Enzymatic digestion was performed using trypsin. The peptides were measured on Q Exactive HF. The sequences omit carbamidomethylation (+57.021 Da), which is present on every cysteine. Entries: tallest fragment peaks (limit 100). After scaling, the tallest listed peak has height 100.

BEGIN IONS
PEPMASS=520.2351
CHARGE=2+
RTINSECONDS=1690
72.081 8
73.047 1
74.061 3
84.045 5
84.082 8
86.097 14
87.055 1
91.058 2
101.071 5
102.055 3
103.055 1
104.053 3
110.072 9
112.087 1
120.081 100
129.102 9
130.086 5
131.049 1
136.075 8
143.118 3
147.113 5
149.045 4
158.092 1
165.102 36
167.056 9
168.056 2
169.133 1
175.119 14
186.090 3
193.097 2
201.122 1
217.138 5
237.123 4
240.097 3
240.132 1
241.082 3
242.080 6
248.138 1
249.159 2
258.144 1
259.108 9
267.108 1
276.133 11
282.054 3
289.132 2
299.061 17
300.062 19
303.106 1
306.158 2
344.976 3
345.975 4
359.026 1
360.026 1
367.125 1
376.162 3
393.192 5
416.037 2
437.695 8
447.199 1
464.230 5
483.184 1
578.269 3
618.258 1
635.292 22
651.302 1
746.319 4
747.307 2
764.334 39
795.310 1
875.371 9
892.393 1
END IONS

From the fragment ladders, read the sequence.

The precursor ion at m/z 520.2351 carries charge 2+, so its neutral mass is 1038.456 Da.

y ions in order from the C-terminus, measured from water plus a proton (19.018):
y1 175.119: +156.101 = R
y2 306.158: +131.039 = M
y3 393.192: +87.034 = S
y4 464.230: +71.038 = A
y5 578.269: +114.039 = N
y6 635.292: +57.023 = G
y7 764.334: +129.042 = E
y8 892.393: +128.059 = Q
Remainder from the last y ion to MH+: 147.07 = F

Spectrum assigned to FQEGNASMR (calc. 1038.455 Da).

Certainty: very high
Assigned peaks: {"Imm-E-18": 84.045, "Imm-N": 87.055, "Imm-Q": 101.071, "Imm-E": 102.055, "Imm-M": 104.053, "Imm-R-17": 112.087, "Imm-F": 120.081, "y1-17": 158.092, "y1": 175.119, "a2": 248.138, "b2-17": 259.108, "b2": 276.133, "y2-17": 289.132, "y2": 306.158, "y3-17": 376.162, "y3": 393.192, "y8-18^2": 437.695, "y4-17": 447.199, "y4": 464.230, "y5": 578.269, "y6-17": 618.258, "y6": 635.292, "y7-18": 746.319, "y7-17": 747.307, "y7": 764.334, "y8-17": 875.371, "y8": 892.393}